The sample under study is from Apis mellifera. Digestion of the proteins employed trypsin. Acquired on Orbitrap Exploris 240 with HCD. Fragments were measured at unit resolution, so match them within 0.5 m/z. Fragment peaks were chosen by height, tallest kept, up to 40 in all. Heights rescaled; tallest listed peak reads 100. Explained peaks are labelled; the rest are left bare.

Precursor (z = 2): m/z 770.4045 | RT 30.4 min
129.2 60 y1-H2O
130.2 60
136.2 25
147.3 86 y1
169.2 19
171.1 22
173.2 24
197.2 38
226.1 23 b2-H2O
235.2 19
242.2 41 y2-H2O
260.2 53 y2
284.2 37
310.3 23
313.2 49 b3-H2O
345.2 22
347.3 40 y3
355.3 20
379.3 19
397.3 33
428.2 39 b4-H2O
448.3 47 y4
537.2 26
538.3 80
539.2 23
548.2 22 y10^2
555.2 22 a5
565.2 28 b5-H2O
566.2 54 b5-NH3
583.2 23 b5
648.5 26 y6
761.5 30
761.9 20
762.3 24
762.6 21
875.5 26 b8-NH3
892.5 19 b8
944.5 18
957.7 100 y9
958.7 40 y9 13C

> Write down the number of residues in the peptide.
It contains 14 residues.

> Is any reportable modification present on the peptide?
No, there is none to report.

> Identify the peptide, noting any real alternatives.
QDSDHPVLSLTSLK - 0.99

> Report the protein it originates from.
Apolipoprotein D (LOC409278, A0A7M7R3H9), residues 74 to 87.

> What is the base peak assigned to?
The signal at m/z 957.7 corresponds to y9, namely the last 9 residues (PVLSLTSLK), charge 1+.

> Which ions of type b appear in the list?
b5 and b8.

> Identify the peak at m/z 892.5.
Peak m/z 892.5 -> b8: the first 8 residues (QDSDHPVL), charge 1+.